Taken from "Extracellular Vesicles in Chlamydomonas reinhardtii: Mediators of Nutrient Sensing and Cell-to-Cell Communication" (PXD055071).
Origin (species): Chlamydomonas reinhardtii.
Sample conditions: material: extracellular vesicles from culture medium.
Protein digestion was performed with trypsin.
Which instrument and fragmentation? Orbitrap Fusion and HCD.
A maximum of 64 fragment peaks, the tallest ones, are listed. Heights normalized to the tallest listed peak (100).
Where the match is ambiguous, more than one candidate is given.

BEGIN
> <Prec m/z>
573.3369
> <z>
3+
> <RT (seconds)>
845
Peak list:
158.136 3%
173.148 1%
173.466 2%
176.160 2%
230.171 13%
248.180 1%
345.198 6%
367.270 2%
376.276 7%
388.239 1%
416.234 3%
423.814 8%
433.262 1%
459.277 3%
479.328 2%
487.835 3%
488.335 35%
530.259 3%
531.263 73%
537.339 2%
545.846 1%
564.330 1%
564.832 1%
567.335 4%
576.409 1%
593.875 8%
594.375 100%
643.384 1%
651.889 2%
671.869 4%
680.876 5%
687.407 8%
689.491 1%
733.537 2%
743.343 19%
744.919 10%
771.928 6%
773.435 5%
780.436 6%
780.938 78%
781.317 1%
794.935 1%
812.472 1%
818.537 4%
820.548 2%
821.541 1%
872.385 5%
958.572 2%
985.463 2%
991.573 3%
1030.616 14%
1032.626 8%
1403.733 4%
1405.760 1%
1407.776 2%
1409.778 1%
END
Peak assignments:
  230.171 tag ion
  345.198 b_1
  367.270 y_2²⁺
  376.276 y_1
  388.239 a_2
  416.234 b_2
  423.814 y_3²⁺
  479.328 y_4-H2O²⁺
  488.335 y_4²⁺
  531.263 b_3
  537.339 y_5-NH3²⁺
  545.846 y_5²⁺
  567.335 precursor-H2O³⁺
  594.375 y_6²⁺
  651.889 y_7²⁺
  671.869 b_8²⁺
  687.407 y_8²⁺
  733.537 y_2
  743.343 b_5
  812.472 int. PDEIK[+229.1629]
  872.385 b_6
  985.463 b_7
Suggested sequence: [+229.1629]-DADPDEIK[+229.1629]K[+229.1629] (99%)
Mods: a TMT 6/10/11-plex tag on the N-terminus, a TMT 6/10/11-plex tag on K8 and a TMT 6/10/11-plex tag on K9 | Precursor neutral mass: 1716.989 Da | Residues whose order the peaks leave open: none